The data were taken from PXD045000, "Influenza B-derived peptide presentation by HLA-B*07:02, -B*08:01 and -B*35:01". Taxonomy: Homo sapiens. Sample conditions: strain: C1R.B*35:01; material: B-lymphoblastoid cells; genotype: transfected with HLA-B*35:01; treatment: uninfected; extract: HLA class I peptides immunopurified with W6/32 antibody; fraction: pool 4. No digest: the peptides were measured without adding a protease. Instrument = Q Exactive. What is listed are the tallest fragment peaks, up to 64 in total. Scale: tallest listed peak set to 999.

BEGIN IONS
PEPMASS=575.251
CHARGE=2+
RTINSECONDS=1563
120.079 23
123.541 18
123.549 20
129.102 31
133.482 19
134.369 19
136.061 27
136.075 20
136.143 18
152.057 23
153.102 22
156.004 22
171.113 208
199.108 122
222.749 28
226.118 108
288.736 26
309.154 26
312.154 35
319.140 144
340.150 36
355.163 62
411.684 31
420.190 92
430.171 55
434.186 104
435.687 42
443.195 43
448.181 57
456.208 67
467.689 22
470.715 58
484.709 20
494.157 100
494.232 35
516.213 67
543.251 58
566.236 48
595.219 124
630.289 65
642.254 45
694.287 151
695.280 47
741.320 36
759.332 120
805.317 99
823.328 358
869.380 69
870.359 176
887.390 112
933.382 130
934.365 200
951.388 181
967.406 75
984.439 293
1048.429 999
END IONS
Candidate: TPQEVM[Oxidation]EHY
Estimated confidence: 0.99
Other contenders: none in contention
Mods: oxidation on M6
Theoretical neutral mass: 1148.4808 Da
Protein's organism: Homo sapiens
Observed mass: 1148.487 Da
Residues the ladder does not order: T1-P2
Explained peaks: 136.075 (immonium Y) | 171.113 (a2) | 199.108 (b2) | 226.118 (internal-PQ) | 309.154 (b3-H2O) | 319.140 (y2) | 355.163 (internal-PQE) | 430.171 (y3-H2O) | 448.181 (y3) | 456.208 (b4) | 484.709 (b8++) | 516.213 (y8-NH3++) | 543.251 (prec-CH4SO++) | 566.236 (prec-H2O++) | 595.219 (y4) | 630.289 (y5-CH4SO) | 694.287 (y5) | 759.332 (y6-CH4SO) | 805.317 (y6-H2O) | 823.328 (y6) | 887.390 (y7-CH4SO) | 933.382 (y7-H2O) | 934.365 (y7-NH3) | 951.388 (y7) | 984.439 (y8-CH4SO)